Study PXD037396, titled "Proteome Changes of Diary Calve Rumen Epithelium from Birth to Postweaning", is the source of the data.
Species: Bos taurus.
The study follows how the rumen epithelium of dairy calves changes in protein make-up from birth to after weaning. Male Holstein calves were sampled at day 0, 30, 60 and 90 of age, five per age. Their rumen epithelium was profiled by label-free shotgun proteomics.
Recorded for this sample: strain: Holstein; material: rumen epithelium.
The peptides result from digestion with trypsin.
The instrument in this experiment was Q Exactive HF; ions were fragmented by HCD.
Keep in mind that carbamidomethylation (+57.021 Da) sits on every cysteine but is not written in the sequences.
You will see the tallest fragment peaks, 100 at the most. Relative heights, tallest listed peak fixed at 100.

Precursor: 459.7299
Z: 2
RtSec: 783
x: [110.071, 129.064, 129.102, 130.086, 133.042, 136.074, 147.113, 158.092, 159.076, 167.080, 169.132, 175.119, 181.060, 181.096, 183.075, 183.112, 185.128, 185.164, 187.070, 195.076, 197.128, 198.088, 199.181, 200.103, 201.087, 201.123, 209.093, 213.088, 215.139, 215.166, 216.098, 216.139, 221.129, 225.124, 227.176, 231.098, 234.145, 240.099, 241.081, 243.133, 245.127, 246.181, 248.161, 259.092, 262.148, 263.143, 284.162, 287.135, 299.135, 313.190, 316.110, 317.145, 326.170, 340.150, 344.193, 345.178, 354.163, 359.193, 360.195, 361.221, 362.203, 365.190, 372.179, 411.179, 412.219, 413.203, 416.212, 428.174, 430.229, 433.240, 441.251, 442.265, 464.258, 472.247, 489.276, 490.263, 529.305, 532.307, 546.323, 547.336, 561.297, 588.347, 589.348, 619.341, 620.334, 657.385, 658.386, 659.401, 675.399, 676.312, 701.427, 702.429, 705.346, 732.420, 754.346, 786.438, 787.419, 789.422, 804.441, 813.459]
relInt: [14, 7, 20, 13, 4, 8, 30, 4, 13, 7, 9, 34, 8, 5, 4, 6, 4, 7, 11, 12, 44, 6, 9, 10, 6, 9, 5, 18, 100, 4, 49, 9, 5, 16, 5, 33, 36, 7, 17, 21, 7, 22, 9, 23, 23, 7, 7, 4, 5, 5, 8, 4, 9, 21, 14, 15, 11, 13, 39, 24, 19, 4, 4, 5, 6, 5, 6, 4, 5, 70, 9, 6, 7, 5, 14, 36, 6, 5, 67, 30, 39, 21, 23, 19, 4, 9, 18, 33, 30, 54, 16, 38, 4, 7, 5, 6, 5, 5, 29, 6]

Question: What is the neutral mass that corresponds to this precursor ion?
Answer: In daltons, 917.445, from (m/z − 1.00728) × 2.

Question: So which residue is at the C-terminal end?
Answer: Arginine, symbol R.

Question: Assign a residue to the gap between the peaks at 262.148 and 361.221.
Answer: Peak-to-peak difference 99.073; matches valine (V), residue mass 99.068.

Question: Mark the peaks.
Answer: y1 +R (175.119), y2 +S (262.148), y3 +V (361.221), y4 +E (490.263), y5 +A (561.297), y7 +LD (789.422), b2 +EL (243.133), y1-NH3 (158.092), y2-NH3 (245.127), y3-NH3 (344.193), y4-H2O (472.247), b2-H2O (225.124), b3-H2O (340.150), a2 (215.139)

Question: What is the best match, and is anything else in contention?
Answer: ELDAEVSR
Match confidence: 0.99
Other candidates: none

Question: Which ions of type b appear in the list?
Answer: b2.

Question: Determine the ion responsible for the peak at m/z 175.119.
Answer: What appears at m/z 175.119 is y1, namely the last residue (R), charge 1+.

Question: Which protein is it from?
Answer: Periplakin (PPL, F1N2K8), residues 1644 to 1651.

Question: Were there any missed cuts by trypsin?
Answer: Zero.